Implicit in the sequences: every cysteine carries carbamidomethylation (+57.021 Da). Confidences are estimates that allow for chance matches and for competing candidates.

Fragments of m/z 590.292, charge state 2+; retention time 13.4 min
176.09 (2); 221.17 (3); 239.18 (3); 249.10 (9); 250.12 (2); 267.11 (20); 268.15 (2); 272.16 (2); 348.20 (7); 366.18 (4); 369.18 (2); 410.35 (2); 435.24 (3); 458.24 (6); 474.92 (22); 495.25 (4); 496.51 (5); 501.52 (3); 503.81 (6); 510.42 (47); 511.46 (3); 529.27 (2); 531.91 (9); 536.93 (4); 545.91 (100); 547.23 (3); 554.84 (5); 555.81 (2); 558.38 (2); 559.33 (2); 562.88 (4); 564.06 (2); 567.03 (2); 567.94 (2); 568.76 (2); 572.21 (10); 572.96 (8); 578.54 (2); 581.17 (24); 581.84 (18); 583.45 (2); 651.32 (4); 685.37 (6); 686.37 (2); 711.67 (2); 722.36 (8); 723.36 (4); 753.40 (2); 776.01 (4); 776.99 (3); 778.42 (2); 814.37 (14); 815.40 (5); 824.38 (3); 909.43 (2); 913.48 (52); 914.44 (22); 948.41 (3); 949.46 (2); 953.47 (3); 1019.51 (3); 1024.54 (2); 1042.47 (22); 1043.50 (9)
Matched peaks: a2 (239.18), b2-H2O (249.10), b2 (267.11), b3-H2O (348.20), b3 (366.18), y5 (458.24), b8^2 (474.92), b4 (495.25), b9^2 (510.42), y6 (529.27), b10^2 (545.91), p-H2O^2 (581.17), b5 (651.32), y7 (685.37), y7 M+1 (686.37), b6 (722.36), b6 M+1 (723.36), y8 (814.37), y8 M+1 (815.40), y9 (913.48), y9 M+1 (914.44), b8 (948.41), b8 M+1 (949.46), b9 (1019.51), y10-H2O (1024.54), y10 (1042.47), y10 M+1 (1043.50)
Rank 1: HEVERAPEAAA, probability 99%
Elemental formula: C49H78N16O18
Calculated mass: 1178.5680 Da
Bond coverage: 9 of 10
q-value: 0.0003
Precursor neutral mass: 1178.569 Da
Cleavage: one end was not made by the enzyme

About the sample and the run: Sample details: run type: standard; material: synthetic tryptic peptide pool. The spectra come from Orbitrap Fusion ETD, and fragmentation was by CID. Fragment tolerance: 0.5 m/z. These are synthetic peptides, not a digest.